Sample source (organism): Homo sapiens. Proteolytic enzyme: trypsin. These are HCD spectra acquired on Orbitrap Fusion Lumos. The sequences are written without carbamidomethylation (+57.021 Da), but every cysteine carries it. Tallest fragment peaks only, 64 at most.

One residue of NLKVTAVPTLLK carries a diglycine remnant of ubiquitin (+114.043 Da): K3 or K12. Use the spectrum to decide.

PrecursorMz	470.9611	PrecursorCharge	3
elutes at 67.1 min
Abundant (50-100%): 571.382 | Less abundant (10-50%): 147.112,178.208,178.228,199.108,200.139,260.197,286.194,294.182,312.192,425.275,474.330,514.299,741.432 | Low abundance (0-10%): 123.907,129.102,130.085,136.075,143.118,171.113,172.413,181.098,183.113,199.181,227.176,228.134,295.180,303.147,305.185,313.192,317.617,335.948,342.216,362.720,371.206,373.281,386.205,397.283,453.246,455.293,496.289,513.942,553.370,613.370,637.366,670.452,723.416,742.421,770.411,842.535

Ion(s) y5(2+) at 286.194, y5 at 571.382 and b6 at 741.432: match for K3, no match for K12. With the modification at K3, the peptide reads NLK[GG]VTAVPTLLK.

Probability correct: 99%
Ions assigned:
m/z 147.112: y1
m/z 260.197: y2
m/z 373.281: y3
m/z 474.330: y4
m/z 571.382: y5
m/z 286.194: y5(2+)
m/z 670.452: y6
m/z 842.535: y8
m/z 228.134: b2
m/z 741.432: b6
m/z 129.102: y1-H2O
m/z 130.085: y1-NH3
m/z 553.370: y5-H2O
m/z 453.246: b3-NH3
m/z 723.416: b6-H2O
m/z 200.139: a2
m/z 143.118: int(AV-CO)
m/z 171.113: int(AV)
m/z 181.098: int(PT-H2O)
m/z 199.108: int(PT)
m/z 199.181: int(LL-CO)
m/z 227.176: int(LL)
m/z 294.182: int(PTL-H2O)
m/z 312.192: int(PTL)
m/z 342.216: int(K[GG]V)
m/z 425.275: int(PTLL)
m/z 514.299: int(K[GG]VTA)